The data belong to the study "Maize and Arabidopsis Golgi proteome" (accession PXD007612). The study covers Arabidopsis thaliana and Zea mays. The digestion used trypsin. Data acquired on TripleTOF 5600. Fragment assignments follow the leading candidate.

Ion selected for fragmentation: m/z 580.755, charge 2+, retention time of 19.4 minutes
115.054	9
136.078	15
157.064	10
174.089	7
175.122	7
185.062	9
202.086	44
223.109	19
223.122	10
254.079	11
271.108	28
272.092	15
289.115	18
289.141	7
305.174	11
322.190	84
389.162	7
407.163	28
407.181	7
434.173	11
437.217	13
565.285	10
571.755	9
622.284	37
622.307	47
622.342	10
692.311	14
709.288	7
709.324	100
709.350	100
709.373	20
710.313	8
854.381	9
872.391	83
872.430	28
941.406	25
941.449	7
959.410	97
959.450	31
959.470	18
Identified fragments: 136.078: imm. Y; 174.089: a2; 175.122: y1; 185.062: b2-NH3; 202.086: b2; 271.108: b3-H2O; 272.092: b3-NH3; 289.115: b3; 322.190: y2; 434.173: b4-H2O; 437.217: y3; 565.285: y4; 571.755: prec-H2O++; 622.284: y5; 692.311: y6-NH3; 709.324: y6; 854.381: y7-H2O; 872.391: y7; 941.406: y8-H2O; 959.410: y8
Possible peptides:
* SNSYSGQDFR (confidence 99%)
PTMs: none | Molecular formula: C48H69N15O19 | Calculated mass: 1159.4894 Da | Matched intensity: 62% | Bonds covered: 8 of 9 | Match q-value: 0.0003 | Order not shown by the fragments: S1-N2